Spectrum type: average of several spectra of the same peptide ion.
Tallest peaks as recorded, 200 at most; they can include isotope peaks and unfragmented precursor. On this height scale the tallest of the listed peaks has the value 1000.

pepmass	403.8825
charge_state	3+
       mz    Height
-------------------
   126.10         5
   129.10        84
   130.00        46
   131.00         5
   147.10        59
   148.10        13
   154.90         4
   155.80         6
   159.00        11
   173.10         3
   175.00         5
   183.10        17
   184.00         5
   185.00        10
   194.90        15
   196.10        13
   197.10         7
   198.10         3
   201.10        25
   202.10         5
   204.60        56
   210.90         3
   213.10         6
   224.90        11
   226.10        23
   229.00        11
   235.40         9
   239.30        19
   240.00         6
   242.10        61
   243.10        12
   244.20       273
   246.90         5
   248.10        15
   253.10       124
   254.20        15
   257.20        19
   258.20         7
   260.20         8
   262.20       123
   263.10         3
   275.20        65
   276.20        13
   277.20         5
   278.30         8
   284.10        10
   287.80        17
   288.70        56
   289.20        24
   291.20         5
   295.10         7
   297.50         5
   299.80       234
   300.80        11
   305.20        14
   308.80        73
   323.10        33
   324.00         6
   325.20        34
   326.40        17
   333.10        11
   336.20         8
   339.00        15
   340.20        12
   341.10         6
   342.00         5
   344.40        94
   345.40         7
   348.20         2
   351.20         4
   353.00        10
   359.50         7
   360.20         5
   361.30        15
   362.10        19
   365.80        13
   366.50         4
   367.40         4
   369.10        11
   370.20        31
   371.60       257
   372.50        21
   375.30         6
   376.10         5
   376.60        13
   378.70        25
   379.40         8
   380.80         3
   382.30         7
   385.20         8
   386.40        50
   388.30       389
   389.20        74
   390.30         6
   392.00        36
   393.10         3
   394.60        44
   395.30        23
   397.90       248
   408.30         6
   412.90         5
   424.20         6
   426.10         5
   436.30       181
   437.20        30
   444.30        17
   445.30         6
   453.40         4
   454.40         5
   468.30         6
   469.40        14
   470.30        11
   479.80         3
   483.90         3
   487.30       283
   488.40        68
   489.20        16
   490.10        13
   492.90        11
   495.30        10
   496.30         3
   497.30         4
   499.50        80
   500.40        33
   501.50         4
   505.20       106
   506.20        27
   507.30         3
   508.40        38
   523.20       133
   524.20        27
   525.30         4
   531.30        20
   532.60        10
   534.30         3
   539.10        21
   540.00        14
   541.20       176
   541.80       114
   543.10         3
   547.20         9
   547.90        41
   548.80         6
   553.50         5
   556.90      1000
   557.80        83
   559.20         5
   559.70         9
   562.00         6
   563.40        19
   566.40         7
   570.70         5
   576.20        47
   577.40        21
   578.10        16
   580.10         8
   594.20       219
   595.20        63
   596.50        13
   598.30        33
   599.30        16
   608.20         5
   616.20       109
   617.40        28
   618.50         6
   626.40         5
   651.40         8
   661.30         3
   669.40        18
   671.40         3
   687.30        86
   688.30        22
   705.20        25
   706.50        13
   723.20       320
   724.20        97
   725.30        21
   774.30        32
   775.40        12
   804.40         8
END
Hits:
  KQIEGMTM(ox)KK	probable
  QKLGFMTEQK	unlikely
Mods: oxidation on M8 | Monoisotopic mass: 1208.6257 Da | Explained intensity: 19% | Backbone bonds with an ion: 6 of 9 | Order taken from the database: Q2-I3, G5-M6, T7-M8
Ions assigned, assuming the first: 129.10 y(1)-H2O or b(2)(2+), 147.10 y(1), 262.20 y(4)(2+), 275.20 y(2), 344.40 b(6)(2+), 370.20 b(3), 397.90 precursor-H2O(3+), 499.50 b(4), 500.40 b(4) isotope, 505.20 y(4)-H2O, 523.20 y(4), 524.20 y(4) isotope, 541.20 y(9)(2+), 687.30 b(6), 688.30 b(6) isotope

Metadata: Biological source: Escherichia coli. Method used for fragmentation: CID. Fragment m/z values are accurate only to about 0.5.